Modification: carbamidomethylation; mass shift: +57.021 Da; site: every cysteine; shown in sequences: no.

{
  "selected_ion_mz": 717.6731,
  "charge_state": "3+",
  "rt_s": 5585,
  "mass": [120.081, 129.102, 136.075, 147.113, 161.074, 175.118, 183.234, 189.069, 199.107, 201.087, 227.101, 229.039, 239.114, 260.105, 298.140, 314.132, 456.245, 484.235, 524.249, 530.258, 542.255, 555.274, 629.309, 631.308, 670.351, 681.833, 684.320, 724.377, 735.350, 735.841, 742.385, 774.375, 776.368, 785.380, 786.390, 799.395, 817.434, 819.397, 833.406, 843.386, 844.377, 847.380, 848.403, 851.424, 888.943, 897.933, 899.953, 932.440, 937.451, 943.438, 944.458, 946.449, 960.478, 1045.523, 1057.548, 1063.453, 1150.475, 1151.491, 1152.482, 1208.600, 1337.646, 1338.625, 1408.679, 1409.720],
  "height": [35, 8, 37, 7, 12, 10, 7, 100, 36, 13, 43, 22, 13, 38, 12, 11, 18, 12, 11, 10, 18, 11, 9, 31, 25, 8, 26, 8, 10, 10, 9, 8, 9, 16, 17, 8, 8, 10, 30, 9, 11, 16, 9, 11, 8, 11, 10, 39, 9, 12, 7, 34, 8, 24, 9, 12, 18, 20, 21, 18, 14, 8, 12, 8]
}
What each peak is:
  542.26 y5+
  670.35 y6+
  785.38 y7+
  932.44 y8+
  1045.52 y9+
  1208.60 y10+
  1337.65 y11+
  1408.68 y12+
  833.41 y15++
  897.93 y16++
  946.45 y17++
  631.31 y17+++
  189.07 b2+
  260.11 b3+
  943.44 b10+
  524.25 y5-H2O+
  888.94 y16-H2O++
  937.45 y17-H2O++
  161.07 a2+
  199.11 internal-PE-CO
  201.09 internal-AE
  227.10 internal-PE
  239.11 internal-HT
  298.14 internal-APE
  314.13 internal-PES
  555.27 internal-PESGLA
  120.08 Imm-F
  136.08 Imm-Y
Hits:
#1 MGAPESGLAEYLFDKHTLGD - very high, 99%
Precursor error: -0.7 ppm | Backbone bonds with an ion: 12 of 19 | Protein's organism: Homo sapiens | Observed mass: 2149.997 Da | Residues whose order the peaks leave open: M1-G2, S6-L8, H16-D20

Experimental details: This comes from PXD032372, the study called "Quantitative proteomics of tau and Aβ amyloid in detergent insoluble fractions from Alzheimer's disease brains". Source organism: Homo sapiens. Sample details: material: frontal cortex; clinical group: Alzheimer's disease. The digest was prepared with trypsin. How were the spectra acquired? On Orbitrap Eclipse, using HCD.